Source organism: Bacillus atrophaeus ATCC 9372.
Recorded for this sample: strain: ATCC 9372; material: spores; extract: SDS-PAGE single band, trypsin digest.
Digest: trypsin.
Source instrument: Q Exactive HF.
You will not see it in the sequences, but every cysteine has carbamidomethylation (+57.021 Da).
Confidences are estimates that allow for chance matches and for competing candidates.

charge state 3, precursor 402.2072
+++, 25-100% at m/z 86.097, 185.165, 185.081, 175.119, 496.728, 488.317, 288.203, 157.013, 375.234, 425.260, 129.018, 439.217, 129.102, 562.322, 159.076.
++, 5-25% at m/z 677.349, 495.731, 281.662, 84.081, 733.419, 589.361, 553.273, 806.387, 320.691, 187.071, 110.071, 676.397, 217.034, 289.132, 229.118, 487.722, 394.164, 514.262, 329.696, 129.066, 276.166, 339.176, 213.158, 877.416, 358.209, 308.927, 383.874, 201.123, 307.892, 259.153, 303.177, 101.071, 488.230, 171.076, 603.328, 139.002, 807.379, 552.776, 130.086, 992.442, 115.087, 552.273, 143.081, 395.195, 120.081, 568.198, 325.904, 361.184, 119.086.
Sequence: VLDAEDHHIR (very high, 99%)
PTMs: none
Molecular formula: C51H81N17O17
Mass error: +0.1 ppm
Bonds covered: 9 of 9
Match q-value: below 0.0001
From protein: YugS (BATR1942_13485, A0ABN3ZC52)
Location: 411-420
Precursor neutral mass: 1203.600 Da
Order taken from the database: none
Peak annotations: {"y1": 175.119, "y2": 288.203, "y3": 425.260, "y4": 562.322, "y4^2": 281.662, "y5": 677.349, "y5^2": 339.176, "y6": 806.387, "y7": 877.416, "y7^2": 439.217, "y8": 992.442, "y8^2": 496.728, "y9^2": 553.273, "b2": 213.158, "y8-H2O^2": 487.722, "a2": 185.165, "int(DA-CO)": 159.076, "int(DA)": 187.071, "int(LD-CO)": 201.123, "int(LD)": 229.118, "imm L/I": 86.097, "imm H": 110.071}
Another precursor seems to contribute: AGSTLVTR (2+), giving b2 129.066, y2 276.166, y3 375.234, y4 488.317, y5 589.361, y6 676.397, y7 733.419